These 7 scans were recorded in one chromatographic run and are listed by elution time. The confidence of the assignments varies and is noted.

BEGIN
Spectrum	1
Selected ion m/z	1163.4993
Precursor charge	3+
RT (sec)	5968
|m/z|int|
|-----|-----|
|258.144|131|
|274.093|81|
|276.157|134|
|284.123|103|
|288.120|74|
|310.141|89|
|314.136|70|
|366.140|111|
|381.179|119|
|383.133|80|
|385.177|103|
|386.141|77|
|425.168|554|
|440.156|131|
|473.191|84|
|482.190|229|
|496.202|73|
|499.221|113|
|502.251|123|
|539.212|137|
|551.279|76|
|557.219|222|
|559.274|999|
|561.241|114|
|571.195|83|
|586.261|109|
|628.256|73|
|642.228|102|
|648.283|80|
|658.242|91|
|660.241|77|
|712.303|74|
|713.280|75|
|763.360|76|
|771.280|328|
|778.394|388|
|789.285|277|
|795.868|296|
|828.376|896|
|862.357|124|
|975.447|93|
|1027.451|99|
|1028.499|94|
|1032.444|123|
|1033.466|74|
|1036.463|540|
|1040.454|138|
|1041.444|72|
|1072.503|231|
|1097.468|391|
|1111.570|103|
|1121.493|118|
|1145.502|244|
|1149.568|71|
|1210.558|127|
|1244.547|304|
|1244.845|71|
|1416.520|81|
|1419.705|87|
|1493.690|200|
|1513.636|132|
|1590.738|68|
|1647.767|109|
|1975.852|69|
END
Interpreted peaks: y2 at 276.157 | y4 at 502.251 | y5 at 559.274 | y8 at 828.376 | y10 at 1040.454 | y11 at 1097.468 | y12 at 1210.558 | y15 at 1493.690 | y16 at 1590.738 | y16²⁺ at 795.868 | y17 at 1647.767 | y21²⁺ at 1036.463 | b9 at 660.241 | b10 at 789.285 | b17 at 1416.520 | y2-H2O at 258.144 | y21-H2O²⁺ at 1027.451 | b7-H2O at 440.156 | b8-H2O at 571.195 | b9-H2O at 642.228 | b10-H2O at 771.280 | int. DAP at 284.123 | int. SEA at 288.120 | int. PPD at 310.141 | int. EPS at 314.136 | int. DAPP at 381.179 | int. PPDD at 425.168 | int. PPDDG at 482.190 | int. PDGPE at 496.202 | int. PDGPDG at 539.212 | int. PSEAGD at 557.219
Top candidate: GGGGGGDMAEPSEAGDAPPDDGPPGELGPDGPDGPEEK via the M+1 peak
Estimated confidence: 0.90

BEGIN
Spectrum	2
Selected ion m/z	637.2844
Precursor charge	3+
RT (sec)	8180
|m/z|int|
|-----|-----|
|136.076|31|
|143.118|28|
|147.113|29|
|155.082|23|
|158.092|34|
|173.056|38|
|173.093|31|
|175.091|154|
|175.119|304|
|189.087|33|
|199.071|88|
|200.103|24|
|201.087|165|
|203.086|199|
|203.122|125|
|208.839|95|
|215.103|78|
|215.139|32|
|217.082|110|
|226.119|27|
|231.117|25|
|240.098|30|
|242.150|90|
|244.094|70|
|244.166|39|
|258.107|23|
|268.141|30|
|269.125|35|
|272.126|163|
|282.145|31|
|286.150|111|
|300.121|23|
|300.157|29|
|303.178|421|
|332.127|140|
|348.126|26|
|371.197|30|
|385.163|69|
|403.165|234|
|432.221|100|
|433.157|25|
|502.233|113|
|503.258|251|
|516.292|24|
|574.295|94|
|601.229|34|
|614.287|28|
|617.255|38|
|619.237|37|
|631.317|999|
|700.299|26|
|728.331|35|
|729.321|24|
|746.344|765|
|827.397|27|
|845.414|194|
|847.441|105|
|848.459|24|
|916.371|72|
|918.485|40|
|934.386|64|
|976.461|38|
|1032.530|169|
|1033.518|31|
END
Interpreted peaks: y1 at 175.119 | y2 at 303.178 | y3 at 432.221 | y4 at 503.258 | y5 at 574.295 | y6 at 631.317 | y7 at 746.344 | y8 at 845.414 | y9 at 976.461 | b2 at 203.086 | b3 at 332.127 | b4 at 403.165 | b5 at 502.233 | b6 at 617.255 | b9 at 934.386 | y1-NH3 at 158.092 | y2-NH3 at 286.150 | y6-NH3 at 614.287 | y7-H2O at 728.331 | y7-NH3 at 729.321 | y8-H2O at 827.397 | b7-H2O at 700.299 | b9-H2O at 916.371 | a2 at 175.091 | int. N(deam)G at 173.056 | int. AE-CO at 173.093 | int. TS at 189.087 | int. DT-H2O at 199.071 | int. GAA at 200.103 | int. AE at 201.087 | int. MV-CO at 203.122 | int. VD at 215.103 | int. DT at 217.082 | int. MV at 231.117 | int. EQ-H2O at 240.098 | int. N(deam)GA at 244.094 | int. EQ at 258.107 | int. AEA at 272.126 | int. EAV-H2O at 282.145 | int. EAV at 300.157 | int. SEM at 348.126 | int. DTSE at 433.157
Top candidate: MAEAVDTSEMVN(deam)GAAEQR
Estimated confidence: 0.99
Mass error: +6.3 ppm

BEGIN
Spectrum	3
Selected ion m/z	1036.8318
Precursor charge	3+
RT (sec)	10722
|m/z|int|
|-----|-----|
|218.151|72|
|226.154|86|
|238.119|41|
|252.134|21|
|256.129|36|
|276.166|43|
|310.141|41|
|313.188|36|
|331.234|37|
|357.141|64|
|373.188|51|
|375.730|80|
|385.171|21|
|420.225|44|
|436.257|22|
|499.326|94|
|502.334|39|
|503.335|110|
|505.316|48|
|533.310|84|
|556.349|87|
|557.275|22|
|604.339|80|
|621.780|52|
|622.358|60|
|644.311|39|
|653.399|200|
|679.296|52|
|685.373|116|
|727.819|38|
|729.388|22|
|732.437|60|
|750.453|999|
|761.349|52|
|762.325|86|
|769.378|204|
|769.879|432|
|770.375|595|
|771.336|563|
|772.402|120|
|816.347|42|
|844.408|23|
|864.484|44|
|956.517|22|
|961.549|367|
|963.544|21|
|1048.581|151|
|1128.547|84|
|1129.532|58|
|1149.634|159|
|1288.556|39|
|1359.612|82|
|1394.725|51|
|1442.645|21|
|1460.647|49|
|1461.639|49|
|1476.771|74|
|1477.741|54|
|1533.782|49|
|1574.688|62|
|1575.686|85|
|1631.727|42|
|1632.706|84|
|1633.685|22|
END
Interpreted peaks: y2 at 218.151 | y3 at 331.234 | y5 at 499.326 | y6 at 556.349 | y7 at 653.399 | y8 at 750.453 | y8²⁺ at 375.730 | y9 at 864.484 | y10 at 961.549 | y11 at 1048.581 | y12 at 1149.634 | y15 at 1476.771 | y16 at 1533.782 | b2 at 226.154 | b3 at 313.188 | b6 at 685.373 | b7 at 772.402 | b11 at 1128.547 | b12 at 1288.556 | b13 at 1359.612 | b14 at 1460.647 | b15 at 1574.688 | b16 at 1631.727 | b16²⁺ at 816.347 | b14-H2O at 1442.645 | int. GPT-H2O at 238.119 | int. PPG at 252.134 | int. GPT at 256.129 | int. PSGD at 357.141 | int. PFQ at 373.188 | int. GPTE at 385.171 | int. PPGPA at 420.225 | int. PGPAL at 436.257 | int. PPGPAL at 533.310 | int. PSPFQ at 557.275 | b14 isotope at 1461.639 | b15 isotope at 1575.686
Top candidate: KPSPFQSPSGDC(cam)ATNGPTETSPNPPGPALAK via the M+1 peak
Estimated confidence: 0.75
Other contenders: KPSPFQSPSGDC(cam)ATN(deam)GPTETSPNPPGPALAK, 0.20
A deamidated peptide is hard to tell from a heavier isotope of the unmodified one.

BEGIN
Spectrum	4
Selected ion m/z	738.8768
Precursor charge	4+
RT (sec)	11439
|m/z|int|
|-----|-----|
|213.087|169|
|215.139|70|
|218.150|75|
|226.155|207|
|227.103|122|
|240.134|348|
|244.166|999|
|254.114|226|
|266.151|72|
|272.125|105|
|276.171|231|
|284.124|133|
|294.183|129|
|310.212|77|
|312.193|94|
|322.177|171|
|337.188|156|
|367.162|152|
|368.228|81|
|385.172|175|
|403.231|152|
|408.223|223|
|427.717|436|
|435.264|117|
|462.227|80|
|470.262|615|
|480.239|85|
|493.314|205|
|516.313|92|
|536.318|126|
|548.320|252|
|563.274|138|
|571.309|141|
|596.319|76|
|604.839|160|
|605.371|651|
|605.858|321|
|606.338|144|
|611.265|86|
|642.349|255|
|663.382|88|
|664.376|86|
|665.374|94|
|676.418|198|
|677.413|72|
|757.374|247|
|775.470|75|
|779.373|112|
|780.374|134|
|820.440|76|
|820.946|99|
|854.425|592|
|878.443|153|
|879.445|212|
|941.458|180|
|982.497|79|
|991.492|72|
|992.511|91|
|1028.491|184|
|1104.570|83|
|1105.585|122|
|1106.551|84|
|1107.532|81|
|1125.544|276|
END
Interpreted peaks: y2 at 244.166 | y4 at 470.262 | y5 at 571.309 | y6 at 642.349 | y7 at 757.374 | y8 at 854.425 | y8²⁺ at 427.717 | y9 at 941.458 | y10 at 1028.491 | y11 at 1125.544 | y11²⁺ at 563.274 | b3 at 284.124 | b4 at 385.172 | y2-H2O at 226.155 | y9-H2O²⁺ at 462.227 | y11-H2O at 1107.532 | b4-H2O at 367.162 | int. DP at 213.087 | int. TL at 215.139 | int. PE at 227.103 | int. APA at 240.134 | int. PSS-H2O at 254.114 | int. PAP at 266.151 | int. PSS at 272.125 | int. PTL-H2O at 294.183 | int. PTL at 312.193 | int. PAPA at 337.188 | int. PAPAA at 408.223 | int. PDATPE at 611.265
Top candidate: ADPTLLNN(deam)HSNLKPAPAAPSSPDATPEPK via the M+1 peak
Estimated confidence: 0.30
Other contenders: ADPTLLN(deam)NHSNLKPAPAAPSSPDATPEPK via the M+1 peak, 0.25; ADPTLLNNHSN(deam)LKPAPAAPSSPDATPEPK via the M+1 peak, 0.25; ADPTLLNNHSNLKPAPAAPSSPDATPEPK via the M+2 peak, 0.05
A deamidated peptide is hard to tell from a heavier isotope of the unmodified one.

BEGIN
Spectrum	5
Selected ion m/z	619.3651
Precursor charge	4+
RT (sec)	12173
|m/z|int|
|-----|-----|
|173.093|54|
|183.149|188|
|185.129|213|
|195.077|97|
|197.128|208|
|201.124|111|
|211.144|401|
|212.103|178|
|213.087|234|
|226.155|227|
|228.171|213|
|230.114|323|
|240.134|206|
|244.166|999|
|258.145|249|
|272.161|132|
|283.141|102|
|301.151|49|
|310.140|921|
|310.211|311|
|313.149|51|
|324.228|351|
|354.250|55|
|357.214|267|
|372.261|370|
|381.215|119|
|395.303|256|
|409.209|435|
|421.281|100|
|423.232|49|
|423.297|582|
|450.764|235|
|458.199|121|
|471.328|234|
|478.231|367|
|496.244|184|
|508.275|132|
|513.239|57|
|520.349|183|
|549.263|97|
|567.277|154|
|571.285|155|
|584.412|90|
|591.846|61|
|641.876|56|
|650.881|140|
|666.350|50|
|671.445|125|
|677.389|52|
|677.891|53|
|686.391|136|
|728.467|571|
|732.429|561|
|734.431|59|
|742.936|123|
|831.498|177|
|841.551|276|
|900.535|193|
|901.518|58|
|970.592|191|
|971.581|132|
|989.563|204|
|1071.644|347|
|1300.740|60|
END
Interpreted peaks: y2 at 244.166 | y3 at 372.261 | y4 at 471.328 | y5 at 584.412 | y6 at 671.445 | y7 at 728.467 | y8 at 841.551 | y8²⁺ at 421.281 | y9 at 970.592 | y10 at 1071.644 | y12 at 1300.740 | y12²⁺ at 650.881 | y13²⁺ at 686.391 | y14²⁺ at 742.936 | b2 at 197.128 | b3 at 310.211 | b4 at 423.297 | b5 at 520.349 | b7 at 732.429 | b8 at 831.498 | b10 at 989.563 | y2-H2O at 226.155 | y3-H2O at 354.250 | y12-H2O²⁺ at 641.876 | y13-H2O²⁺ at 677.389 | y14-NH3²⁺ at 734.431 | a4 at 395.303 | int. AT at 173.093 | int. PL-CO at 183.149 | int. AL at 185.129 | int. SI at 201.124 | int. PL at 211.144 | int. TQ-H2O at 212.103 | int. PD at 213.087 | int. VK at 228.171 | int. TQ at 230.114 | int. VSA-H2O at 240.134 | int. VSA at 258.145 | int. SAL at 272.161 | int. ATQ-H2O at 283.141 | int. ATQ at 301.151 | int. PPD at 310.140 | int. PLL at 324.228 | int. ALAT at 357.214 | int. PPDV at 409.209 | int. PPDVSA at 567.277 | y13-H2O²⁺ isotope at 677.891
Top candidate: VPLLPPDVSALATQTEIGSIVKPK via the M+1 peak
Estimated confidence: 0.99

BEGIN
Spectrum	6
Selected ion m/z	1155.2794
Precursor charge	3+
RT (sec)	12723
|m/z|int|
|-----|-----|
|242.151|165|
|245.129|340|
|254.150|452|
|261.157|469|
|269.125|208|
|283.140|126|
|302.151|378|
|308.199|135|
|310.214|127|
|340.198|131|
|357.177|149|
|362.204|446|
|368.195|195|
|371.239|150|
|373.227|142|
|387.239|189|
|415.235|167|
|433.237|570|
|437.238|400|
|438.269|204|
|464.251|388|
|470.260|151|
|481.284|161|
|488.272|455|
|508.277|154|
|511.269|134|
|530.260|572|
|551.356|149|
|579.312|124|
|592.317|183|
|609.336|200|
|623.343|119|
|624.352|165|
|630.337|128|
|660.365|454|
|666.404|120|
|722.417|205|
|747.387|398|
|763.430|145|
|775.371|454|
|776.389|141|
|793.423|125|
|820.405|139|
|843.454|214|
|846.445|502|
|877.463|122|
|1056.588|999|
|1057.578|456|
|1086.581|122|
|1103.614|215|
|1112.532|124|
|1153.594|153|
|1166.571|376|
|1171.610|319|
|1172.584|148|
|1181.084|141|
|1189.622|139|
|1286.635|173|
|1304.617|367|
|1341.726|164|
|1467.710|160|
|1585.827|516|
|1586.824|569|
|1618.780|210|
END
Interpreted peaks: y2 at 261.157 | y3 at 362.204 | y4 at 433.237 | y6 at 660.365 | y7 at 846.445 | y9 at 1056.588 | y10 at 1171.610 | y12 at 1341.726 | y14 at 1585.827 | y14²⁺ at 793.423 | b3 at 269.125 | b4 at 368.195 | b5 at 481.284 | b6 at 609.336 | b7 at 722.417 | b11 at 1103.614 | y4-H2O at 415.235 | y10-H2O at 1153.594 | b5-NH3 at 464.251 | b6-NH3 at 592.317 | b11-NH3 at 1086.581 | a4 at 340.198 | int. LQ at 242.151 | int. PF at 245.129 | int. VPG at 254.150 | int. NPA at 283.140 | int. PFG at 302.151 | int. PVL at 310.214 | int. PVLQ at 438.269 | int. PIWN at 511.269 | int. PFGID at 530.260 | int. PVLQL at 551.356 | int. PIWNI at 624.352 | y14 isotope at 1586.824
Top candidate: GNPVLQLNPAVPGVFGGPYPFGIDPIWNIATNK via the M+1 peak
Estimated confidence: 0.85

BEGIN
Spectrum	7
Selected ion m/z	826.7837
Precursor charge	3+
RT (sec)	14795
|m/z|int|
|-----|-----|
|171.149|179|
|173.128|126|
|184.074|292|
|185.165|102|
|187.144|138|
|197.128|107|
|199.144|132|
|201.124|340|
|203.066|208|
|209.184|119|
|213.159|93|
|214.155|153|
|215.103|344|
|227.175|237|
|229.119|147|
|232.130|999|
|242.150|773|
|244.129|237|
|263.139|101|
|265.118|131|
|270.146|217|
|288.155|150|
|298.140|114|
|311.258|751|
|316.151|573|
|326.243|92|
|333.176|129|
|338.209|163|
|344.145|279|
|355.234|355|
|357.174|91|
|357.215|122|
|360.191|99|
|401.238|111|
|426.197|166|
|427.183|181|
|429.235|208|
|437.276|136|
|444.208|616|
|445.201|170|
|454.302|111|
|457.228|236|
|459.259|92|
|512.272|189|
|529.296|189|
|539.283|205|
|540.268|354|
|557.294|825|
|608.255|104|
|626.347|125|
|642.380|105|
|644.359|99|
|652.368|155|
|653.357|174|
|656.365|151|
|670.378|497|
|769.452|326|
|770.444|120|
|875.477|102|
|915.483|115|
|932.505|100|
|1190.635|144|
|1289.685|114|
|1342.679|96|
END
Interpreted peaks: y2 at 232.130 | y8 at 875.477 | b2 at 203.066 | b3 at 316.151 | b4 at 444.208 | b5 at 557.294 | b6 at 670.378 | b7 at 769.452 | b8 at 932.505 | y2-NH3 at 215.103 | b3-H2O at 298.140 | b4-H2O at 426.197 | b4-NH3 at 427.183 | b5-H2O at 539.283 | b5-NH3 at 540.268 | b6-H2O at 652.368 | b6-NH3 at 653.357 | b8-NH3 at 915.483 | a3 at 288.155 | a5 at 529.296 | a6 at 642.380 | int. VV-CO at 171.149 | int. LS-CO at 173.128 | int. LV-CO at 185.165 | int. VV at 199.144 | int. LS at 201.124 | int. LV at 213.159 | int. IQ-CO at 214.155 | int. LL at 227.175 | int. DI at 229.119 | int. IQ at 242.150 | int. DK at 244.129 | int. VY at 263.139 | int. YT at 265.118 | int. LLV at 326.243 | int. IDD at 344.145 | int. IQL at 355.234 | int. DIQ at 357.174 | int. IDK at 357.215 | int. LSTV at 401.238 | int. QLLV at 454.302 | int. IDDL at 457.228
Top candidate: SDIQLLVYTIDDLIDKLSTVVN via the M+1 peak
Estimated confidence: 0.90

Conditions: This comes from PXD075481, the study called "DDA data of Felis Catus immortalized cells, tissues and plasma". Sample organism: Felis catus. Tissue homogenized in 8 M urea, reduced (TCEP), alkylated (iodoacetamide), trypsin digested, C18 cleaned; nanoLC DDA on Q Exactive HF, mostly 4 h gradients, three replicate runs per tissue. The sample: material: brain tissue; health: healthy. Enzymatic digestion was performed using trypsin. The instrument was Q Exactive HF, and the fragmentation method was HCD.